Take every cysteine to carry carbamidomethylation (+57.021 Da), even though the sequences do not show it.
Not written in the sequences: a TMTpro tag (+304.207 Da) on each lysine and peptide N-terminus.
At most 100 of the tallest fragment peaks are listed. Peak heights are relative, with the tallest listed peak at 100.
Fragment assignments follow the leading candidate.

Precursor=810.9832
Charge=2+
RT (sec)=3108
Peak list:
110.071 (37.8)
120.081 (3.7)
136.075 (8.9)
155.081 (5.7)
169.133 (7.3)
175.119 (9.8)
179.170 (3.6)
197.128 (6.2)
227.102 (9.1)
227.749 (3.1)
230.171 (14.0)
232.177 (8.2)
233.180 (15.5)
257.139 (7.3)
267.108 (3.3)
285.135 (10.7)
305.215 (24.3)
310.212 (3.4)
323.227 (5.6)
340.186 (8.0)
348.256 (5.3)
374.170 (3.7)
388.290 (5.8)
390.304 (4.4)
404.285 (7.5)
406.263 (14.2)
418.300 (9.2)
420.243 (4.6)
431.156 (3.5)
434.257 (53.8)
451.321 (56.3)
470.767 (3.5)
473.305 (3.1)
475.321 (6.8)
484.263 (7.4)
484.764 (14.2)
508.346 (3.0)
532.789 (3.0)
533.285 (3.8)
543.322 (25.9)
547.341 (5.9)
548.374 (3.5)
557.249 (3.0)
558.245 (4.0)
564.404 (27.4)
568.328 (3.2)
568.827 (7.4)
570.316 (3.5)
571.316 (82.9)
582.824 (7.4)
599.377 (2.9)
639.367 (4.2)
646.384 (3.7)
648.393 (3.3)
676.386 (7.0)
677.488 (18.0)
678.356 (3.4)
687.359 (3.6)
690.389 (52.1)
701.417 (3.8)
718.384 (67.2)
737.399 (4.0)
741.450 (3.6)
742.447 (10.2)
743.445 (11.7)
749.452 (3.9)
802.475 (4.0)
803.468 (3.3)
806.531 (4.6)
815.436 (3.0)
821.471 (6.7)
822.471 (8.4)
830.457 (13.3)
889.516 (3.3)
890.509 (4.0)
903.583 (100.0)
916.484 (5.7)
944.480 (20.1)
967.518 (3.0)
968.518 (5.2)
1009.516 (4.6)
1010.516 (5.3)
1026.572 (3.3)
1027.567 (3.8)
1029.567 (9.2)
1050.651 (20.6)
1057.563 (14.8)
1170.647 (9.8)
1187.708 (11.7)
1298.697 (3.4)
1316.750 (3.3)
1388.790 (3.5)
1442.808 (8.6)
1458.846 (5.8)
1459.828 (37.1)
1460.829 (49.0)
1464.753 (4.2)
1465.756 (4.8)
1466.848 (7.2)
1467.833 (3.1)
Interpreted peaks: 451.321 -> y1 | 564.404 -> y2 | 677.488 -> y3 | 806.531 -> y4 | 903.583 -> y5 | 1050.651 -> y6 | 1187.708 -> y7 | 434.257 -> b1 | 571.316 -> b2 | 718.384 -> b3 | 815.436 -> b4 | 944.480 -> b5 | 1057.563 -> b6 | 1170.647 -> b7 | 406.263 -> a1 | 543.322 -> a2 | 690.389 -> a3 | 916.484 -> a5 | 1029.567 -> a6 | 802.475 -> p-NH3++ | 227.102 -> int(PE) | 257.139 -> int(HF-CO) | 285.135 -> int(HF) | 340.186 -> int(PEI) | 374.170 -> int(FPE) | 110.071 -> immonium H | 120.081 -> immonium F | 305.215 -> whole tag
Leading candidate: EHFPEILK (prob. 99%)
Modified residues: only the fixed ones
Calculated monoisotopic mass: 1619.9532 Da
Precursor mass error: -0.8 ppm
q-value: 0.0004
Protein match: Melanoma-associated antigen B2 (MAGEB2, O15479)
Species: Homo sapiens
Precursor neutral mass: 1619.952 Da
Order not shown by the fragments: none

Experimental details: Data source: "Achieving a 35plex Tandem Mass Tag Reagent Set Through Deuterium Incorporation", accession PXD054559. The origin of the sample is Homo sapiens. The protein sample was treated with trypsin for digestion. Dissociation method: HCD.